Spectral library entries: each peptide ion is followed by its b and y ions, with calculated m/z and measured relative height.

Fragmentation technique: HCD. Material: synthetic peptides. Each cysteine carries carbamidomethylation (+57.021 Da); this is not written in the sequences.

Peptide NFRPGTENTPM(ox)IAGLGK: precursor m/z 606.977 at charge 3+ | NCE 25
1261.563 <0.63%> b11
1146.582 <0.43%> y11
1017.475 <21.96%> b9
916.427 <20.10%> b8
903.497 <4.24%> y9
852.941 <1.88%> y16++
836.909 <0.51%> b16++
808.398 <1.09%> b15++
802.449 <80.03%> y8
802.384 <13.18%> b7
779.406 <7.45%> y15++
751.856 <1.26%> b14++
723.346 <1.62%> b13++
705.396 <7.02%> y7
701.356 <8.16%> y14++
687.827 <1.25%> b12++
673.342 <6.19%> b6
631.285 <4.43%> b11++
572.294 <0.77%> b5
558.361 <8.71%> y6
557.767 <1.61%> b10++
515.273 <0.23%> b4
509.241 <58.45%> b9++
458.717 <17.27%> b8++
452.252 <12.37%> y9++
445.277 <11.73%> y5
418.220 <24.38%> b3
401.728 <100.00%> y8++
401.696 <6.22%> b7++
374.240 <9.20%> y4
353.202 <0.59%> y7++
337.174 <0.91%> b6++
317.218 <1.79%> y3
262.119 <5.27%> b2
258.140 <0.64%> b4++
204.134 <11.40%> y2
147.113 <2.55%> y1

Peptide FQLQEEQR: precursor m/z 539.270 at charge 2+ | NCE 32
930.464 <4.84%> y7
802.405 <100.00%> y6
689.321 <32.98%> y5
561.263 <24.15%> y4
432.220 <8.92%> y3
389.218 <3.32%> b3
303.178 <15.09%> y2
276.134 <49.34%> b2
175.119 <23.19%> y1

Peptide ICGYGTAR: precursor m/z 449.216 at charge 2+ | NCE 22
784.341 <35.06%> y7
723.313 <0.09%> b7
652.276 <0.12%> b6
624.310 <100.00%> y6
567.289 <7.17%> y5
551.228 <0.21%> b5
494.207 <1.97%> b4
404.225 <12.70%> y4
392.674 <39.84%> y7++
347.204 <1.05%> y3
331.143 <5.08%> b3
284.148 <0.17%> y5++
274.122 <42.87%> b2
246.156 <0.87%> y2
175.119 <1.00%> y1

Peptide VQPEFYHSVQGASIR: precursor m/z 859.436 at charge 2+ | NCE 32
1490.739 <48.12%> y13
1393.686 <3.54%> y12
1264.643 <12.54%> y11
1117.575 <21.20%> y10
954.512 <40.28%> y9
817.453 <36.77%> y8
764.361 <3.49%> b6
745.873 <100.00%> y13++
730.421 <8.03%> y7
697.347 <3.57%> y12++
632.825 <11.63%> y11++
631.352 <10.63%> y6
559.291 <4.41%> y10++
503.294 <10.68%> y5
477.759 <10.62%> y9++
375.235 <4.95%> y3
288.203 <4.24%> y2
228.134 <25.95%> b2
175.119 <11.43%> y1

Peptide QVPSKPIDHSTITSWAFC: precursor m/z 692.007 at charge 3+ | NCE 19
973.477 <5.19%> y17++
948.486 <52.88%> b17++
923.943 <30.27%> y16++
874.952 <96.58%> b16++
839.433 <20.15%> b15++
746.394 <5.18%> b14++
702.878 <8.40%> b13++
397.154 <9.81%> y3
326.117 <82.81%> y2
228.134 <19.34%> b2
179.048 <100.00%> y1

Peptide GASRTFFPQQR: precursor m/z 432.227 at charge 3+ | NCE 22
992.495 <0.09%> b9
923.473 <0.09%> y7
822.426 <0.17%> y6
767.383 <19.20%> b7
675.357 <4.27%> y5
620.315 <24.34%> b6
619.325 <0.51%> y10++
583.807 <25.93%> y9++
560.780 <0.09%> b10++
540.291 <0.87%> y8++
528.289 <100.00%> y4
496.751 <0.55%> b9++
473.247 <1.89%> b5
462.240 <0.08%> y7++
432.722 <3.59%> b8++
431.236 <11.83%> y3
384.195 <9.39%> b7++
372.199 <3.57%> b4
338.182 <6.69%> y5++
310.661 <7.37%> b6++
303.178 <5.83%> y2
264.648 <68.80%> y4++
237.127 <0.12%> b5++
216.122 <0.11%> y3++
216.098 <0.15%> b3
186.603 <0.08%> b4++
175.119 <1.46%> y1
129.066 <3.40%> b2